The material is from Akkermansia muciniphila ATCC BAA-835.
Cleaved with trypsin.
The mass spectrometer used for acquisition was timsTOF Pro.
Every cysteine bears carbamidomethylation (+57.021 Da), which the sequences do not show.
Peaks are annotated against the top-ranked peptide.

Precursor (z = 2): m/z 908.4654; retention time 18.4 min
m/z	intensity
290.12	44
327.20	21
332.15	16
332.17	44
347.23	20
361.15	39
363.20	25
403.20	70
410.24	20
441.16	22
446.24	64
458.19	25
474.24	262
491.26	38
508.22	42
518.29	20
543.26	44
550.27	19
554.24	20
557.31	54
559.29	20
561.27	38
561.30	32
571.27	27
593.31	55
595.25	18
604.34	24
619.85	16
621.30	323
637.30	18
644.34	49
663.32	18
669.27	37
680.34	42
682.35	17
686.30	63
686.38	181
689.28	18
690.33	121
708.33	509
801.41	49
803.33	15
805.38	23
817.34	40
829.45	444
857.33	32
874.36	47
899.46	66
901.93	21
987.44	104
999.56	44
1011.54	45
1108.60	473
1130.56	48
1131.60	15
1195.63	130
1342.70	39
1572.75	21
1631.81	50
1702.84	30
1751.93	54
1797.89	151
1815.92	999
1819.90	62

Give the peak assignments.
y3+ +TVK = 347.23; y5+ +GN = 518.29; y7+ +PA = 686.38; y8+ +D = 801.41; y10+ +PL = 1011.54; y11+ +P = 1108.60; y12+ +S = 1195.63; y13+ +F = 1342.70; y16+ +M[+15.9949]AA = 1631.81; y17+ +A = 1702.84; b3+ +LAM[+15.9949] = 332.17; b4+ +A = 403.20; b5+ +A = 474.24; b6+ +F = 621.30; b7+ +S = 708.33; b8+ +P = 805.38; b11+ +PLD = 1130.56; b5-CH4SO+ = 410.24; b6-CH4SO+ = 557.31; b7-CH4SO+ = 644.34; b7-H2O+ = 690.33; a5+ = 446.24; a6+ = 593.31; a7+ = 680.34; precursor-H2O++ = 899.46; precursor+ = 1815.92; internal AM[+15.9949]A = 290.12; internal AM[+15.9949]AA = 361.15

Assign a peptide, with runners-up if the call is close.
- LAM[+15.9949]AAFSPPLDPAGNTVK, probability 99%

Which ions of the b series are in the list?
b3, b4, b5, b6, b7, b8 and b11.